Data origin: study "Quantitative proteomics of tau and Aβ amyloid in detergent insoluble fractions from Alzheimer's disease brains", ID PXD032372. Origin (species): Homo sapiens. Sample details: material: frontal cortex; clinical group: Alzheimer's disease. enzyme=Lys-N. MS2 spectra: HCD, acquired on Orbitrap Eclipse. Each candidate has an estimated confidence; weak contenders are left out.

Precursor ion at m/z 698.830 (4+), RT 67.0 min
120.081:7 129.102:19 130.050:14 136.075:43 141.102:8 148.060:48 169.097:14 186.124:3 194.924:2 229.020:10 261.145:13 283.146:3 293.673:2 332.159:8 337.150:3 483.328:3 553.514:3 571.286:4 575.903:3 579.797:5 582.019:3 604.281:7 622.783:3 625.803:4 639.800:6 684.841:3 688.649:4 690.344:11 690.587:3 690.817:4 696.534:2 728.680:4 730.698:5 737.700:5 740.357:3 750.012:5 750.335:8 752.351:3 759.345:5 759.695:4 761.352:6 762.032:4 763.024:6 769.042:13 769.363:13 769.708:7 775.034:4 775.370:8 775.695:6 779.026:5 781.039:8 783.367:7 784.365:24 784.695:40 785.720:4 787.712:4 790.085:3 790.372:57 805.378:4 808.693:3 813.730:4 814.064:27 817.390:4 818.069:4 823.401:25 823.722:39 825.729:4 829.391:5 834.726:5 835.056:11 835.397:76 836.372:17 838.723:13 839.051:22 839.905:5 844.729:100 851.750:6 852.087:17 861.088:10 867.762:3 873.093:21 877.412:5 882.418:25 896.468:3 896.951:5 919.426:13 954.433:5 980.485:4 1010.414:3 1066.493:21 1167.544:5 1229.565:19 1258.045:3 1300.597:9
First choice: KETRASERAEMM[+15.9949]ELNDRFASYIE (leaning, 65%); alternatively KETRASERAEM[+15.9949]MELNDRFASYIE (doubtful, 35%)
Same sequence; the site is what is uncertain.
Ion assignments (first sequence): [(844.729, "b21³⁺"), (790.372, "b20³⁺"), (148.060, "y1"), (136.075, "immonium Y"), (882.418, "b22³⁺"), (130.050, "y1-H2O"), (261.145, "y2"), (783.367, "b13²⁺"), (120.081, "immonium F"), (761.352, "b19³⁺"), (579.797, "b10²⁺"), (839.905, "b14²⁺"), (954.433, "b16²⁺"), (571.286, "b10-NH3²⁺"), (688.649, "b17³⁺"), (752.351, "y12²⁺"), (293.673, "b5²⁺")]